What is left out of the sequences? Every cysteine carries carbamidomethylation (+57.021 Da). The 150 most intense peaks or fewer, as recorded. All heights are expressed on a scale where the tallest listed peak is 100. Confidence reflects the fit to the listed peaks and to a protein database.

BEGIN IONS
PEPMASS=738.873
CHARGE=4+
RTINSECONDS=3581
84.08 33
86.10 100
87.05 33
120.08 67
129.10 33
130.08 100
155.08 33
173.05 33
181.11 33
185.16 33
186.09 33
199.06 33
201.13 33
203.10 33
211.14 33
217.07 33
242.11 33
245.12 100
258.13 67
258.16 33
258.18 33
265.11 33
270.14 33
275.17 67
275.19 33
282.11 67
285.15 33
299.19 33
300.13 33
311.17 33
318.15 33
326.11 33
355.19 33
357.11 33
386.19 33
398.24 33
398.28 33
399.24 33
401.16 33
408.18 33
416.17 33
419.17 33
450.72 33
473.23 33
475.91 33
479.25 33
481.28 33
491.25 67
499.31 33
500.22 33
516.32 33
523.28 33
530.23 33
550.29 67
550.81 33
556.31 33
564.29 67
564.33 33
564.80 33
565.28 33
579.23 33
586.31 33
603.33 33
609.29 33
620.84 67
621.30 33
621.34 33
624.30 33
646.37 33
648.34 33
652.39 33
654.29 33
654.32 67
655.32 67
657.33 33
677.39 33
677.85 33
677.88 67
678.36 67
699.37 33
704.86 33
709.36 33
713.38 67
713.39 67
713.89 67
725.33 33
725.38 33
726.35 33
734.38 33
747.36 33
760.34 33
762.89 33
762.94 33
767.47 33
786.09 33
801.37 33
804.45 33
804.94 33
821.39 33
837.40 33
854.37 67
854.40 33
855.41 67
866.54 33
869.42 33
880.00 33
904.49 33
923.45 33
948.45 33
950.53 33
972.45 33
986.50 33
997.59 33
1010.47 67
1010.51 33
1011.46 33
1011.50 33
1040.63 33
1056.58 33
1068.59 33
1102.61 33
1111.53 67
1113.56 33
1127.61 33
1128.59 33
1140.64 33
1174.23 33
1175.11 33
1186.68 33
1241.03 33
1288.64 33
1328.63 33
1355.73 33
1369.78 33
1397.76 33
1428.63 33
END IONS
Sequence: KNDSDGRLVAAINAVTSETGVEAYTDQK 90%
Calculated monoisotopic mass: 2951.4472 Da
Cleavages seen: 12 of 27
Measured neutral mass: 2951.463 Da
Explained peaks: [(86.10, "Imm-L/I"), (87.05, "Imm-N"), (130.08, "y1-17"), (275.17, "y2"), (285.15, "internal-NAV"), (300.13, "b6-18^2"), (398.24, "internal-INAV"), (419.17, "internal-TSET"), (473.23, "y4-18"), (475.91, "b14^3"), (491.25, "y4"), (564.29, "b11^2"), (564.80, "b11^2 isotope"), (620.84, "b12^2"), (621.34, "b12^2 isotope"), (648.34, "b19^3"), (654.29, "y5"), (677.85, "b13^2"), (704.86, "b14-17^2"), (713.38, "b14^2"), (725.33, "y6"), (734.38, "p-18^4"), (854.37, "y7"), (869.42, "b8-17"), (1010.47, "y9"), (1111.53, "y10"), (1428.63, "y13")]

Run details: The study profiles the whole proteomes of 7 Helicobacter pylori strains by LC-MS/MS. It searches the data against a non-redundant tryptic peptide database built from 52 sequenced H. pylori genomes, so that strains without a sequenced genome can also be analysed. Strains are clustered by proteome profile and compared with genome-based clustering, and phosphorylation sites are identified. Sample conditions: organism: Helicobacter pylori. The peptides result from digestion with trypsin.